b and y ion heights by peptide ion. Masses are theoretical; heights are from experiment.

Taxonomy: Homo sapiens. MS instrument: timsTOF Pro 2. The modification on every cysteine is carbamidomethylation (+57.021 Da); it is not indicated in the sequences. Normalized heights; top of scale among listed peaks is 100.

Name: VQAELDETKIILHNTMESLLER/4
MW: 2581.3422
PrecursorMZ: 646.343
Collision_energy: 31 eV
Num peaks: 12
228.134 35 b2
615.301 50 y10(2+)
617.362 60 y5
746.404 51 y6
784.927 24 y13(2+)
785.368 21 b7
877.445 84 y7
1021.533 100 y17(2+)
1078.075 50 y18(2+)
1092.535 35 y9
1178.115 42 y20(2+)
1342.678 58 y11

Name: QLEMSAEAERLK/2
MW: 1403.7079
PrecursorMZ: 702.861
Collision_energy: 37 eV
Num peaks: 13
242.150 48 b2
371.193 49 b3
416.298 28 y3
545.341 36 y4
589.265 9 b5
616.378 100 y5
745.420 54 y6
789.345 31 b7
816.457 26 y7
903.489 39 y8
1034.530 95 y9
1163.573 74 y10
1276.657 9 y11

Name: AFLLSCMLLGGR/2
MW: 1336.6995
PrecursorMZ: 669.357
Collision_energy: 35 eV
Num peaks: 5
402.246 68 y4
806.401 94 y7
893.433 100 y8
1006.517 70 y9
1119.601 71 y10

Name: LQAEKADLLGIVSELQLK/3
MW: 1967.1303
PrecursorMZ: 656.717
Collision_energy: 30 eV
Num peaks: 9
435.240 99 b8(2+)
501.340 65 y4
520.293 100 b10(2+)
717.414 60 y6
756.389 15 b7
816.483 84 y7
869.473 34 b8
929.567 15 y8
1039.578 41 b10

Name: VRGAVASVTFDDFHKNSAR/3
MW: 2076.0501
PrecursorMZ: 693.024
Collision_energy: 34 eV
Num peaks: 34
246.156 28 y2
256.177 20 b2
288.167 24 y5(2+)
333.188 34 y3
356.696 55 y6(2+)
384.235 31 b4
421.248 17 b9(2+)
430.230 100 y7(2+)
447.231 71 y4
483.304 42 b5
487.744 94 y8(2+)
545.257 19 y9(2+)
554.341 46 b6
575.326 70 y5
609.809 7 b12(2+)
618.791 30 y10(2+)
641.373 14 b7
669.315 36 y11(2+)
712.385 38 y6
740.441 25 b8
751.873 6 b14(2+)
762.365 44 y13(2+)
815.920 15 b15(2+)
841.489 14 b9
847.418 27 y15(2+)
859.453 27 y7
911.448 25 y17(2+)
974.480 19 y8
1089.507 45 y9
1103.584 17 b11
1218.611 24 b12
1236.576 14 y10
1337.623 8 y11
1365.680 7 b13

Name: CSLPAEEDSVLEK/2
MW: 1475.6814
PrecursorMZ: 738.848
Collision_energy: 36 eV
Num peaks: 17
248.070 31 b2
276.155 11 y2
361.154 32 b3
389.239 13 y3
458.207 12 b4
488.308 5 y4
529.244 11 b5
575.340 34 y5
658.286 12 b6
690.367 4 y6
819.409 18 y7
948.452 25 y8
1019.489 24 y9
1116.542 100 y10
1201.541 4 b11
1229.626 4 y11
1316.658 11 y12